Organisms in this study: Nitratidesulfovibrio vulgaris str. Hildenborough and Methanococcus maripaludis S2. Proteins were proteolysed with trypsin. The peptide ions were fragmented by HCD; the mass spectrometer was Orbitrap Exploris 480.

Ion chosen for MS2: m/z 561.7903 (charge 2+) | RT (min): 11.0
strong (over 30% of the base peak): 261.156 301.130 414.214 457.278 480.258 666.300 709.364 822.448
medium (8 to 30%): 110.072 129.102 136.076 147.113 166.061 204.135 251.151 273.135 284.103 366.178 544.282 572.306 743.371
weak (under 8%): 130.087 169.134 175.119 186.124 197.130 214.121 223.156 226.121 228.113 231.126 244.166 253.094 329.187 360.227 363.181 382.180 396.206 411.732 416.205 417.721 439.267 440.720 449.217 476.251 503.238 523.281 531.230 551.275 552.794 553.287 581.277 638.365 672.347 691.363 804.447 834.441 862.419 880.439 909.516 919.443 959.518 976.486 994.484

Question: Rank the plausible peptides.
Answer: YHIHDPVGGK (very strong)

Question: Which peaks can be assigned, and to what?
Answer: 147.11 (y1); 204.14 (y2); 261.16 (y3); 360.23 (y4); 457.28 (y5); 572.31 (y6); 709.36 (y7); 822.45 (y8); 411.73 (y8++); 480.26 (y9++); 301.13 (b2); 414.21 (b3); 551.28 (b4); 666.30 (b5); 382.18 (b6++); 862.42 (b7); 919.44 (b8); 129.10 (y1-H2O); 130.09 (y1-NH3); 186.12 (y2-H2O); 396.21 (b3-H2O); 273.14 (a2); 523.28 (a4); 169.13 (internal PV-CO); 197.13 (internal PV); 214.12 (internal VGG); 223.16 (internal HI-CO); 251.15 (internal HI); 253.09 (internal HD); 366.18 (internal IHD); 449.22 (internal HDPV); 503.24 (internal HIHD); 110.07 (immonium H); 136.08 (immonium Y)

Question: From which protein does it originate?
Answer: Conserved hypothetical archaeal protein (MMP0177, Q6M0U1, Methanococcus maripaludis), residues 110 to 119.

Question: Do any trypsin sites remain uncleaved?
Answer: No missed cleavages.

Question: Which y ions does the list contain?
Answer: y1, y2, y3, y4, y5, y6, y7, y8 and y9.